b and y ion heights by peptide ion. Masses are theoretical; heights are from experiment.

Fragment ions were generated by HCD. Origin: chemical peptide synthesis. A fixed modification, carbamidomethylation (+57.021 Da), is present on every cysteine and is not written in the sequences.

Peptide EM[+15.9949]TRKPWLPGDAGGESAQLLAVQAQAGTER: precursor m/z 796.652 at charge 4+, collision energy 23
175.119 , 56 = y1 | 304.162 , 60 = y2
331.167 , 20 = y6²⁺ | 366.685 , 24 = y7²⁺
405.209 , 101 = y3 | 430.715 , 85 = y8²⁺
462.231 , 345 = y4 | 480.249 , 113 = y9²⁺
515.767 , 61 = y10²⁺ | 529.776 , 31 = b8²⁺
533.268 , 378 = y5 | 572.309 , 48 = y11²⁺
576.939 , 46 = b16³⁺ | 600.618 , 74 = b17³⁺
643.304 , 368 = b18³⁺ | 661.326 , 538 = y6
662.329 , 152 = b5 | 664.327 , 75 = b11²⁺
680.998 , 624 = b19³⁺ | 699.845 , 34 = b12²⁺
718.693 , 450 = b20³⁺ | 728.356 , 43 = b13²⁺
732.363 , 759 = y7 | 742.372 , 493 = b21³⁺
756.867 , 24 = b14²⁺ | 759.382 , 41 = b6
775.395 , 161 = b22³⁺ | 821.388 , 120 = b15²⁺
836.437 , 28 = y16²⁺ | 841.760 , 216 = b24³⁺
860.422 , 746 = y8 | 864.904 , 113 = b16²⁺
900.423 , 213 = b17²⁺ | 908.125 , 118 = b26³⁺
959.490 , 513 = y9 | 964.452 , 999 = b18²⁺
1020.994 , 764 = b19²⁺ | 1030.528 , 431 = y10
1058.545 , 40 = b8 | 1077.536 , 227 = b20²⁺
1113.055 , 394 = b21²⁺ | 1143.612 , 133 = y11
1162.589 , 155 = b22²⁺ | 1226.618 , 42 = b23²⁺

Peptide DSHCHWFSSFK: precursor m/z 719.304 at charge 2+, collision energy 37
147.113 , 999 = y1 | 294.181 , 489 = y2
340.125 , 456 = b3 | 381.213 , 302 = y3
412.151 , 151 = b6²⁺ | 468.245 , 399 = y4
485.685 , 123 = b7²⁺ | 500.156 , 351 = b4
529.201 , 61 = b8²⁺ | 615.314 , 429 = y5
637.215 , 562 = b5 | 801.393 , 247 = y6
823.294 , 337 = b6 | 938.452 , 250 = y7
970.362 , 102 = b7 | 1057.395 , 44 = b8
1098.483 , 212 = y8

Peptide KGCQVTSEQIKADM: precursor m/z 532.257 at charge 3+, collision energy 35
150.058 , 999 = y1 | 186.124 , 22 = b2
237.610 , 32 = b4²⁺ | 265.085 , 111 = y2
287.144 , 47 = b5²⁺ | 336.122 , 29 = y3
337.668 , 278 = b6²⁺ | 346.154 , 78 = b3
353.184 , 28 = y6²⁺ | 464.217 , 651 = y4
474.213 , 471 = b4 | 573.281 , 575 = b5
577.301 , 430 = y5 | 665.843 , 32 = b12²⁺
674.329 , 272 = b6 | 705.360 , 234 = y6
723.356 , 148 = b13²⁺ | 761.361 , 173 = b7
834.403 , 90 = y7 | 890.404 , 126 = b8
921.435 , 137 = y8 | 1018.462 , 99 = b9
1022.482 , 46 = y9 | 1131.546 , 37 = b10

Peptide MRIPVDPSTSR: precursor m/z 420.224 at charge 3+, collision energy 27
175.119 , 323 = y1 | 201.120 , 105 = b3²⁺
249.646 , 175 = b4²⁺ | 262.151 , 50 = y2
274.145 , 683 = y5²⁺ | 288.149 , 107 = b2
331.659 , 48 = y6²⁺ | 356.694 , 78 = b6²⁺
363.199 , 186 = y3 | 405.221 , 48 = b7²⁺
450.231 , 478 = y4 | 547.283 , 999 = y5
597.354 , 312 = b5 | 662.310 , 148 = y6
712.381 , 713 = b6

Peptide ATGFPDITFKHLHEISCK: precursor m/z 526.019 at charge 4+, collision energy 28
147.113 , 65 = y1 | 173.092 , 97 = b2
307.143 , 13 = y2 | 387.184 , 19 = y6²⁺
394.175 , 14 = y3 | 507.260 , 50 = y4
512.256 , 31 = y8²⁺ | 575.631 , 999 = y14³⁺
576.303 , 453 = y9²⁺ | 624.654 , 51 = y15³⁺
643.661 , 84 = y16³⁺ | 649.837 , 61 = y10²⁺
677.344 , 32 = y17³⁺ | 700.361 , 132 = y11²⁺
756.903 , 57 = y12²⁺ | 773.361 , 33 = y6
814.417 , 91 = y13²⁺ | 854.446 , 14 = b15²⁺
862.943 , 288 = y14²⁺ | 1023.504 , 14 = y8

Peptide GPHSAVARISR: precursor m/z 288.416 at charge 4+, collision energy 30
146.574 , 13 = b3²⁺ | 155.081 , 22 = b2
175.119 , 233 = y1 | 190.090 , 12 = b4²⁺
262.151 , 102 = y2 | 266.172 , 19 = y4²⁺
292.140 , 43 = b3 | 301.690 , 999 = y5²⁺
332.861 , 218 = y9³⁺ | 351.224 , 550 = y6²⁺
365.212 , 29 = y10³⁺ | 375.235 , 188 = y3
386.743 , 219 = y7²⁺ | 430.259 , 694 = y8²⁺
450.210 , 33 = b5 | 498.789 , 224 = y9²⁺

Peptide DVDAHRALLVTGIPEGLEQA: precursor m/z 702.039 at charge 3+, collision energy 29
215.103 , 139 = b2 | 218.114 , 282 = y2
330.130 , 179 = b3 | 347.156 , 53 = y3
383.186 , 34 = b7²⁺ | 439.728 , 114 = b8²⁺
496.270 , 218 = b9²⁺ | 545.804 , 173 = b10²⁺
596.328 , 127 = b11²⁺ | 624.838 , 999 = b12²⁺
681.380 , 710 = b13²⁺ | 729.907 , 49 = b14²⁺
743.357 , 225 = y7 | 794.428 , 143 = b15²⁺
822.939 , 518 = b16²⁺ | 878.448 , 81 = b8
879.481 , 291 = b17²⁺ | 944.002 , 197 = b18²⁺
945.508 , 42 = y18²⁺ | 991.532 , 96 = b9
1090.600 , 128 = b10 | 1191.648 , 44 = b11
1248.670 , 112 = b12 | 1361.754 , 397 = b13

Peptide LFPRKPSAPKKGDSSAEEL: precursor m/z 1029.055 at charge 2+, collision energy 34
514.314 , 233 = b4 | 625.890 , 191 = b11²⁺
642.409 , 448 = b5 | 711.914 , 274 = b13²⁺
755.430 , 251 = b14²⁺ | 834.465 , 307 = b16²⁺
897.531 , 623 = b8 | 898.979 , 999 = y17²⁺
898.986 , 999 = b17²⁺ | 963.508 , 576 = b18²⁺
972.513 , 474 = y18²⁺ | 1122.678 , 413 = b10
1160.579 , 311 = y11 | 1250.773 , 567 = b11

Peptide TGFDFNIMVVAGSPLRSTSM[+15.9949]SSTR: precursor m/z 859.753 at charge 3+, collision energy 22
159.076 , 63 = b2 | 175.119 , 25 = y1
306.145 , 141 = b3 | 421.172 , 183 = b4
568.240 , 73 = b5 | 619.812 , 48 = y11²⁺
663.328 , 87 = y12²⁺ | 682.283 , 62 = b6
691.838 , 303 = y13²⁺ | 727.357 , 304 = y14²⁺
776.891 , 362 = y15²⁺ | 795.367 , 230 = b7
826.425 , 371 = y16²⁺ | 853.440 , 166 = b16²⁺
891.945 , 999 = y17²⁺ | 948.487 , 328 = y18²⁺
1005.509 , 414 = y19²⁺ | 1025.476 , 56 = b9
1079.043 , 217 = y20²⁺ | 1124.544 , 154 = b10
1136.557 , 385 = y21²⁺ | 1210.091 , 78 = y22²⁺

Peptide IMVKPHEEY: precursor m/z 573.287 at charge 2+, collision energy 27
182.081 , 144 = y1 | 245.132 , 634 = b2
311.124 , 43 = y2 | 344.200 , 88 = b3
353.707 , 20 = b6²⁺ | 401.690 , 10 = y6²⁺
418.228 , 127 = b7²⁺ | 440.166 , 33 = y3
451.224 , 180 = y7²⁺ | 472.295 , 14 = b4
482.750 , 667 = b8²⁺ | 516.745 , 490 = y8²⁺
569.348 , 13 = b5 | 577.225 , 105 = y4
674.278 , 677 = y5 | 706.407 , 149 = b6
802.373 , 385 = y6 | 835.449 , 133 = b7
901.441 , 999 = y7 | 964.492 , 34 = b8
1032.482 , 350 = y8

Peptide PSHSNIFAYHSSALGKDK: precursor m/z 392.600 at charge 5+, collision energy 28
147.113 , 391 = y1 | 161.579 , 63 = b3²⁺
205.095 , 87 = b4²⁺ | 224.132 , 81 = y4²⁺
262.117 , 316 = b5²⁺ | 262.140 , 309 = y2
280.674 , 84 = y5²⁺ | 314.838 , 87 = y9³⁺
318.659 , 180 = b6²⁺ | 322.151 , 146 = b3
385.517 , 86 = b10³⁺ | 390.235 , 134 = y3
392.872 , 335 = y11³⁺ | 403.224 , 215 = y8²⁺
427.711 , 83 = b8²⁺ | 441.895 , 372 = y12³⁺
447.256 , 999 = y4 | 471.754 , 571 = y9²⁺
523.226 , 399 = b5 | 553.285 , 352 = y10²⁺
560.340 , 148 = y5 | 588.804 , 596 = y11²⁺
631.377 , 244 = y6 | 636.310 , 219 = b6
662.338 , 445 = y12²⁺ | 664.805 , 93 = b12²⁺
700.323 , 101 = b13²⁺ | 718.409 , 104 = y7
805.441 , 202 = y8 | 854.416 , 151 = b8

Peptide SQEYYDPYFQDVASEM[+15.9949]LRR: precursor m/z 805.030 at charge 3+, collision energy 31
175.119 , 99 = y1 | 216.098 , 644 = b2
345.140 , 353 = b3 | 489.263 , 33 = y8²⁺
508.204 , 60 = b4 | 546.777 , 11 = y9²⁺
684.340 , 33 = y11²⁺ | 765.872 , 21 = y12²⁺
814.398 , 999 = y13²⁺ | 871.912 , 147 = y14²⁺
953.444 , 207 = y15²⁺ | 977.520 , 43 = y8
1034.975 , 164 = y16²⁺ | 1099.497 , 177 = y17²⁺

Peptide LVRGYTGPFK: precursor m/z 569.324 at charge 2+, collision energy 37
147.113 , 269 = y1 | 213.160 , 20 = b2
294.181 , 66 = y2 | 345.700 , 5 = b6²⁺
369.261 , 63 = b3 | 374.211 , 42 = b7²⁺
391.234 , 81 = y3 | 422.737 , 17 = b8²⁺
426.282 , 24 = b4 | 448.255 , 79 = y4
463.248 , 4 = y8²⁺ | 496.272 , 4 = b9²⁺
512.782 , 11 = y9²⁺ | 549.303 , 37 = y5
589.346 , 40 = b5 | 690.393 , 41 = b6
712.366 , 21 = y6 | 747.415 , 999 = b7
769.388 , 42 = y7 | 844.468 , 23 = b8
925.489 , 22 = y8 | 991.536 , 119 = b9
1024.557 , 11 = y9

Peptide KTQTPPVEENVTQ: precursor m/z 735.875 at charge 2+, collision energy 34
147.076 , 841 = y1 | 230.150 , 35 = b2
248.124 , 999 = y2 | 327.184 , 26 = b6²⁺
347.193 , 15 = y3 | 358.208 , 42 = b3
376.719 , 11 = b7²⁺ | 441.240 , 230 = b8²⁺
459.256 , 252 = b4 | 461.235 , 11 = y4
505.761 , 68 = b9²⁺ | 556.309 , 59 = b5
562.783 , 35 = b10²⁺ | 612.317 , 71 = b11²⁺
662.841 , 25 = b12²⁺ | 752.430 , 229 = b7
881.473 , 151 = b8 | 1010.515 , 158 = b9
1012.495 , 151 = y9 | 1124.558 , 214 = b10
1223.627 , 137 = b11 | 1324.674 , 31 = b12